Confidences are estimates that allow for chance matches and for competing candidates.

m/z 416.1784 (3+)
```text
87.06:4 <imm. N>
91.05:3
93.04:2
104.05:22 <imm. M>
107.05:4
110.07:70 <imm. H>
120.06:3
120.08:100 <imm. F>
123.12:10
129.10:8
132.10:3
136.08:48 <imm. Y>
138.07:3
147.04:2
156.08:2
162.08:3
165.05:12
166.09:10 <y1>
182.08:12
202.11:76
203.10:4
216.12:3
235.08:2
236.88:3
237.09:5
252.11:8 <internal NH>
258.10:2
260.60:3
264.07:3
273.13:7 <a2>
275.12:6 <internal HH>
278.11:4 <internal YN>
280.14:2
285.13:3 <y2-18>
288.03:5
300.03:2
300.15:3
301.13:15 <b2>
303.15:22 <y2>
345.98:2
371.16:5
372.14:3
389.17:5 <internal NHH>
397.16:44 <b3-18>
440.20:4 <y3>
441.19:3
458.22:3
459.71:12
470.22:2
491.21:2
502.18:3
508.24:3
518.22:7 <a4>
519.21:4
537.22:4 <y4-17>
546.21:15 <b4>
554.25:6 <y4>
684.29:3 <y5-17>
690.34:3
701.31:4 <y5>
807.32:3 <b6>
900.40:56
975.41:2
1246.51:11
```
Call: HYNMFNHHF
Certainty: 99%
Alternatives: none found
Modifications: none | Theoretical neutral mass: 1245.5138 Da | Explained intensity: 59% | Bond coverage: 6 of 8 | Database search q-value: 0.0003 | From protein: rRNA N(6)-adenosine-methyltransferase ZCCHC4 (ZCCHC4, Q9H5U6) | Measured neutral mass: 1245.513 Da | Residues whose order the peaks leave open: H1-Y2, N3-M4

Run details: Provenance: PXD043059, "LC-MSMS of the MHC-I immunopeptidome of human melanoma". The biological source of the sample is Homo sapiens. Sample conditions: extract: MHC class I immunoprecipitated peptides. A protease was not used on the sample before the peptides were measured. Measurements were performed with orbitrap as the instrument.